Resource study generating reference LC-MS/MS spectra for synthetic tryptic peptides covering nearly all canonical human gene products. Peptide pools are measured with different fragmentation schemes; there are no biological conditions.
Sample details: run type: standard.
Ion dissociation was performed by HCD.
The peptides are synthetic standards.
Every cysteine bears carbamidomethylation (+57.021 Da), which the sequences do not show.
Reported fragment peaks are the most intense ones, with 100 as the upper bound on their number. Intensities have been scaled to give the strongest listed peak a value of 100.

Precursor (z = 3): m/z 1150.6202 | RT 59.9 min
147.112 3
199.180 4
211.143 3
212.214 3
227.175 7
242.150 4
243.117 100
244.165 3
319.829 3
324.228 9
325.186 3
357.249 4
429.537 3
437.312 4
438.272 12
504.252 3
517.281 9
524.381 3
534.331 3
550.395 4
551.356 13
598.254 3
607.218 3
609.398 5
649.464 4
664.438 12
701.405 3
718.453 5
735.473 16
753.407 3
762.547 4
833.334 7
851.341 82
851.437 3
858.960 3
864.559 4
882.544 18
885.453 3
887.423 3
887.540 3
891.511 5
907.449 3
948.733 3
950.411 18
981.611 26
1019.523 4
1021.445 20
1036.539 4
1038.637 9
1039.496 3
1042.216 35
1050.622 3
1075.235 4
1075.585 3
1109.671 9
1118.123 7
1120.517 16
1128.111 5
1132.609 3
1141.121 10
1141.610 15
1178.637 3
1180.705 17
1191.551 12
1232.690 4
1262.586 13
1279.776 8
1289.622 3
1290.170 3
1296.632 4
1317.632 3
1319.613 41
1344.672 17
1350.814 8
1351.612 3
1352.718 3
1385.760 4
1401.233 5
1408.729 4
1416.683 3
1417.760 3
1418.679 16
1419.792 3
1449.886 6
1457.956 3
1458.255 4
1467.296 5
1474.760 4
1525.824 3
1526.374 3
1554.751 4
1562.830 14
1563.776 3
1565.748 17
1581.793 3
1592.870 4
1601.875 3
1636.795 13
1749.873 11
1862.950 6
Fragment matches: 147.112 y1 | 517.281 y4 | 753.407 y6 | 1408.729 y11 | 1344.672 y21^2+ | 1401.233 y22^2+ | 1562.830 y25^2+ | 1042.216 y25^3+ | 1075.235 y26^3+ | 227.175 b2 | 649.464 b6 | 762.547 b7 | 1178.637 b19^2+ | 1417.760 b23^2+ | 1467.296 b24^2+ | 199.180 a2
Likeliest peptide: LLVPILLPEKCYDQLFVQWDLLHVPCLK
How sure: 90%
Alternatives: none found
Modifications: only the fixed ones
Molecular formula: C164H257N37O40S2
Calculated monoisotopic mass: 3448.8655 Da
Error: -7.7 ppm
Matched intensity: 14%
Cleavages seen: 10 of 27
Residues whose order the peaks leave open: P4-L6, P8-V17, Q18-W19, D20-L22, P25-L27